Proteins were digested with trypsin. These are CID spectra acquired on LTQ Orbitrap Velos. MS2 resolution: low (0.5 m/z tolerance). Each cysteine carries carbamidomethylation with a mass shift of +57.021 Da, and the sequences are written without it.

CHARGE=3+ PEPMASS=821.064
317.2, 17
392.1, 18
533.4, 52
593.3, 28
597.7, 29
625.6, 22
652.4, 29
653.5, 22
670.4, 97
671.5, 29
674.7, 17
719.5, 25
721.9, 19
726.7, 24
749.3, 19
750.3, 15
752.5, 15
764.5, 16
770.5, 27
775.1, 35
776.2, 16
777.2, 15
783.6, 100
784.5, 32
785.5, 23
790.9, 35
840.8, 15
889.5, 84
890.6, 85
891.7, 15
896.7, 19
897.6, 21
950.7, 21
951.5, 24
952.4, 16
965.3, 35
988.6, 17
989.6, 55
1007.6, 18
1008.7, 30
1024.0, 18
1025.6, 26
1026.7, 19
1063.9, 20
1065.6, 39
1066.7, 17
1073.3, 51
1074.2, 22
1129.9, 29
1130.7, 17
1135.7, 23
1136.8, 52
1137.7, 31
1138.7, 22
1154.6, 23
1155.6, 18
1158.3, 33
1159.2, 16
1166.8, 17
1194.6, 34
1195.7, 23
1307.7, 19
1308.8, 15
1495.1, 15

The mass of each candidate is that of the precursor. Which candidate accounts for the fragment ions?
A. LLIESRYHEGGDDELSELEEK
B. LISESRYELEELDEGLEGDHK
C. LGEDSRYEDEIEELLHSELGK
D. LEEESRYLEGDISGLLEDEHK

C, LGEDSRYEDEIEELLHSELGK. Matched b and y ions per candidate: 1 for A, 2 for B, 19 for C and 2 for D.

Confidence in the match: 99%
Matched peaks:
317.2 y3
533.4 y5
670.4 y6
1025.6 y9
1154.6 y10
1024.0 y17²⁺
764.5 y19³⁺
1065.6 b9
1194.6 b10
597.7 b10²⁺
1307.7 b11
965.3 b16²⁺
1008.7 b17²⁺
1073.3 b18²⁺
1129.9 b19²⁺
1158.3 b20²⁺
652.4 y6-H2O
1007.6 y9-H2O
625.6 y11-H2O²⁺
783.6 y7 or b13²⁺
896.7 y8 or b15²⁺
671.5 y6 isotope
1026.7 y9 isotope
1066.7 b9 isotope
1155.6 y10 isotope
1195.7 b10 isotope
1308.8 b11 isotope